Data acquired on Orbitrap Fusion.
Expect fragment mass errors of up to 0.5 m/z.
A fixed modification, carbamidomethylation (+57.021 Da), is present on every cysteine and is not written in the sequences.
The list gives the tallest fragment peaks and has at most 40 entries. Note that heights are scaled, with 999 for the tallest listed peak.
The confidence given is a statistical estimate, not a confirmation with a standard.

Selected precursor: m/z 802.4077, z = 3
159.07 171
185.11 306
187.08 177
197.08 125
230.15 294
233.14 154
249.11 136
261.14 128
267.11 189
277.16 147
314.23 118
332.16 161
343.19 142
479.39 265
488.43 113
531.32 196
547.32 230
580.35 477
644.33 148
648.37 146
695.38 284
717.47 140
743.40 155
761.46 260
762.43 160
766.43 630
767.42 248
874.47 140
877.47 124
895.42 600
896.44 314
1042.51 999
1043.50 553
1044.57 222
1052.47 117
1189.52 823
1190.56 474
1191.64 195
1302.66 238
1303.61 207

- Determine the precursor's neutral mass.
  From (m/z − 1.00728) × 3 we get 2404.201 Da.

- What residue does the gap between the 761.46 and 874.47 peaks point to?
  The step is 113.01; leucine or isoleucine (L/I) has residue mass 113.08 and matches it.

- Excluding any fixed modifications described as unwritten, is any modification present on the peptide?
  Yes. Reportable: a heavy SILAC label on R21.

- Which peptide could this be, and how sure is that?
  VSAGADFIITQLFFEADTFFR[+10.0083] - 99%

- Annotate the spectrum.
  185.11 (y1); 332.16 (y2); 580.35 (y4); 695.38 (y5); 766.43 (y6); 895.42 (y7); 1042.51 (y8); 1189.52 (y9); 1302.66 (y10); 187.08 (b2); 648.37 (b7); 761.46 (b8); 874.47 (b9); 488.43 (b10^2); 314.23 (y2-18); 877.47 (y7-18); 743.40 (b8-18); 159.07 (a2); 230.15 (a3); 479.39 (y3 or b10-18^2); 762.43 (b8 M+1); 767.42 (y6 M+1); 896.44 (y7 M+1); 1043.50 (y8 M+1); 1190.56 (y9 M+1); 1303.61 (y10 M+1)

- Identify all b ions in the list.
  b2, b7, b8, b9 and b10.

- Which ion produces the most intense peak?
  Assignment for m/z 1042.51: y8, i.e. the last 8 residues (FEADTFFR), charge 1+.